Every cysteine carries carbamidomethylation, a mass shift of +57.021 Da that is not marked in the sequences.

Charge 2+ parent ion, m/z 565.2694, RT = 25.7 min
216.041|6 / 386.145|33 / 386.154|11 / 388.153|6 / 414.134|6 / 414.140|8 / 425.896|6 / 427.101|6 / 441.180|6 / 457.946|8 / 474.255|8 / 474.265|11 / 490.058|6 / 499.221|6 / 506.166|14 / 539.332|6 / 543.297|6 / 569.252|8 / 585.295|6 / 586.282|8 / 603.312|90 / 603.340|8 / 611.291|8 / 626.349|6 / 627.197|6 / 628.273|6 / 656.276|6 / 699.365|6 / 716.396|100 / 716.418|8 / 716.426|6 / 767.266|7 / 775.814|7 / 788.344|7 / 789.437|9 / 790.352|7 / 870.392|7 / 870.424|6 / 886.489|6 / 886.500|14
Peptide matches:
  Y(+79.97)GIIENVNK [0.99]
Modifications: phosphorylation on Y1
Molecular formula: C47H77N12O18P
Calculated mass: 1128.5216 Da
Explained intensity: 59%
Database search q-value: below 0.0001
Measured neutral mass: 1128.524 Da
Order taken from the database: G2-I3, N6-K9
Peak identities: y4 = 474.27 | y5 = 603.31 | y6 = 716.40 | y8 = 886.50 | b3 = 414.14 | b5 = 656.28 | y5-H2O = 585.30 | y5-NH3 = 586.28 | y6-NH3 = 699.37 | a1 = 216.04 | a3 = 386.15 | a5 = 628.27

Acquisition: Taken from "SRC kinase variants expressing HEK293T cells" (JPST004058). Sample from Homo sapiens. Experimental condition: strain: HEK293T; material: cell lysate; extract: TiO2 phosphopeptide enrichment. Digestion: trypsin.